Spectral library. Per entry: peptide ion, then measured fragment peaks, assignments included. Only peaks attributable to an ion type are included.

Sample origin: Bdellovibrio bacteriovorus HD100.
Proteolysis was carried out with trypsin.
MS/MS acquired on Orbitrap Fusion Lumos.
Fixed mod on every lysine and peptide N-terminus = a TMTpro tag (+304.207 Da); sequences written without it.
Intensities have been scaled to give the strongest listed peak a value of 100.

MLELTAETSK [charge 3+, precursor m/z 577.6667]
201.086=5 = internal AE;215.138=2 = internal LT;269.679=3 = y2 2+;284.123=2 = internal TAE-H2O;302.134=4 = internal TAE;305.214=5 = cleaved tag;
311.197=2 = y3-H2O 2+;320.202=1 = y3 2+;436.254=22 = b1;451.319=40 = y1;520.339=2 = y2-H2O;538.351=45 = y2;
549.337=31 = b2;621.387=2 = y3-H2O;639.398=33 = y3;650.384=6 = a3;678.380=100 = b3;750.430=10 = y4-H2O;
763.471=4 = a4;768.440=13 = y4;791.463=37 = b4;821.465=5 = y5-H2O;839.482=7 = y5;874.501=18 = b5-H2O;
892.511=13 = b5;922.517=2 = y6-H2O;940.530=2 = y6;945.534=3 = b6-H2O;963.549=4 = b6;1092.597=3 = b7
P(correct): 99%